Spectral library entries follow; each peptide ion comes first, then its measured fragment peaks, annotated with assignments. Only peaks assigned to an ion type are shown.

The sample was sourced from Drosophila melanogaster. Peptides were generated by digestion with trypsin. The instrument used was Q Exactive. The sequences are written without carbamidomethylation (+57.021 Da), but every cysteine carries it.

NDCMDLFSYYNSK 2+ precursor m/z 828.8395
[120.081,28] immonium F;
[129.103,15] y1-H2O;
[133.043,62] immonium C(cam);
[136.075,30] immonium Y;
[147.113,18] y1;
[230.077,62] b2;
[234.145,15] y2;
[348.189,57] y3;
[390.107,74] b3;
[511.247,32] y4;
[636.170,18] b5;
[674.313,31] y5;
[761.343,100] y6;
[908.415,46] y7;
[1136.516,92] y9
Match probability: 99%